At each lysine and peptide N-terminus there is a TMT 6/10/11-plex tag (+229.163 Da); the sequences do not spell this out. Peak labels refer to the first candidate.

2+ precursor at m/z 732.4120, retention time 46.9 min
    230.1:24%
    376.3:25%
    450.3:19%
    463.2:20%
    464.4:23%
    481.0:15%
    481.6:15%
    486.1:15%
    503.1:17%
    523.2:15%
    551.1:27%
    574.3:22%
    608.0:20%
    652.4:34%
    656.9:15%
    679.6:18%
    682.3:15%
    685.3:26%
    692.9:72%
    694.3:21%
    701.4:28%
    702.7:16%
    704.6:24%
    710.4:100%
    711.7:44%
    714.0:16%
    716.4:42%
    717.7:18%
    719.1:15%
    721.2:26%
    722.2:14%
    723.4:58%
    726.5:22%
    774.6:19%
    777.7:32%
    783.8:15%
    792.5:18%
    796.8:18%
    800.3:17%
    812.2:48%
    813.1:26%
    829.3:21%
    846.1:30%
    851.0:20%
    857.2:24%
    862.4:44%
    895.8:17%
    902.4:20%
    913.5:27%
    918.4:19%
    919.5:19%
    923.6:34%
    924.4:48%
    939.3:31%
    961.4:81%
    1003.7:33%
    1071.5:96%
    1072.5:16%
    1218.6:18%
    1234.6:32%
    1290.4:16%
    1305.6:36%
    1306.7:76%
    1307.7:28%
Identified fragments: 503.1 y4; 812.2 y7; 913.5 y8; 1071.5 y10; 450.3 b2; 551.1 b3; 652.4 b4; 862.4 b6; 961.4 b7; 1218.6 b9; 486.1 y4-NH3; 523.2 a3; 723.4 precursor-H2O++; 813.1 y7 iso1; 1072.5 y10 iso1
Rank 1: YGTTPLVWAAR, 99%
Chemical formula: C66[13C]4H107N16[15N]O17 | Explained intensity: 29% | Bond coverage: 7 of 10 | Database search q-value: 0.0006 | Protein's organism: Homo sapiens | Precursor neutral mass: 1462.809 Da

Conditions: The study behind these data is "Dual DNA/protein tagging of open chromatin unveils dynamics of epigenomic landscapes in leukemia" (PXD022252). Sample organism: Homo sapiens. Experimental condition: material: nuclear lysate; extract: streptavidin enrichment of biotin-tagged chromatin proteins. Proteins were digested with trypsin. These are CID spectra acquired on LTQ Orbitrap. Fragment tolerance: 0.5 m/z.